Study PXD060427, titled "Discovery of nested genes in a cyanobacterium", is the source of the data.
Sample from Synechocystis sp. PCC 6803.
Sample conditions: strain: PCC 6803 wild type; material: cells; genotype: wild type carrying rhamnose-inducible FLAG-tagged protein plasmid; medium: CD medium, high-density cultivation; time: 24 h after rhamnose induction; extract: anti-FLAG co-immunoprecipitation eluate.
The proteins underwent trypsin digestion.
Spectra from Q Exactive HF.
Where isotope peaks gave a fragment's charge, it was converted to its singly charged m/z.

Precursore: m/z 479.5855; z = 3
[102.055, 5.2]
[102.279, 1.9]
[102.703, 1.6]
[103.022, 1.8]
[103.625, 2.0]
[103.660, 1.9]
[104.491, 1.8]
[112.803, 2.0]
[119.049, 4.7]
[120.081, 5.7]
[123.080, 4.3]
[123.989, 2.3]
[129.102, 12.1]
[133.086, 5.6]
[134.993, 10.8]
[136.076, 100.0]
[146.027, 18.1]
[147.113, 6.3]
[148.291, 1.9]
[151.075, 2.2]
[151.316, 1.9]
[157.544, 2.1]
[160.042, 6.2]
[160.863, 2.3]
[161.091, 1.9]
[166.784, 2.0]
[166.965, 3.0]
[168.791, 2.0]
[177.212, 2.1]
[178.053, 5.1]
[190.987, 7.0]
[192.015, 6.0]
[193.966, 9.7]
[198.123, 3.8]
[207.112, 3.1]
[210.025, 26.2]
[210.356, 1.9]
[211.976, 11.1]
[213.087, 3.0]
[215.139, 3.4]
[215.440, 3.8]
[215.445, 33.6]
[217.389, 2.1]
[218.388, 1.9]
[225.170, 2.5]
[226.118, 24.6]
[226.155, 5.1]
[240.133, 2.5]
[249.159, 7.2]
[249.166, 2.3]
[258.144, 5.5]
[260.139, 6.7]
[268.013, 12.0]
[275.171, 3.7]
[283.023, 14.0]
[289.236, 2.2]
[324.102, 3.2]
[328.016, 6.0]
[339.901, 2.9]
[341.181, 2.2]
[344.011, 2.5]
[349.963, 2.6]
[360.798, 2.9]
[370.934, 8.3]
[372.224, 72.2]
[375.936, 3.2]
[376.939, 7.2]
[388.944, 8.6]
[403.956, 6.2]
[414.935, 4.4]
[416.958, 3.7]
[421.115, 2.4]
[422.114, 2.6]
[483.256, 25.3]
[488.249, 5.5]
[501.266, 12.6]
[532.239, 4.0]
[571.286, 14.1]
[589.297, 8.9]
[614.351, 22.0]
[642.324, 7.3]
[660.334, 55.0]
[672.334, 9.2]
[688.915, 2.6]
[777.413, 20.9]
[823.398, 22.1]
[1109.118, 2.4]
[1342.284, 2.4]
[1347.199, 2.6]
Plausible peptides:
- KPDFTAYIEPQK (confidence 99%)
PTMs: none
Explained intensity: 57%
Bonds covered: 10 of 11
Taxon: Synechocystis sp.
Assigned peaks: 102.055 (immonium E) | 120.081 (immonium F) | 129.102 (y1-H2O) | 136.076 (immonium Y) | 147.113 (y1) | 198.123 (internal-PQ-CO) | 213.087 (internal-PD) | 226.118 (internal-PQ) | 226.155 (b2) | 258.144 (y2-NH3) | 275.171 (y2) | 341.181 (b3) | 372.224 (y3) | 483.256 (y4-H2O) | 488.249 (b4) | 501.266 (y4) | 532.239 (internal-PDFTA) | 571.286 (b5-H2O) | 589.297 (b5) | 614.351 (y5) | 642.324 (b6-H2O) | 660.334 (b6) | 777.413 (y6) | 823.398 (b7)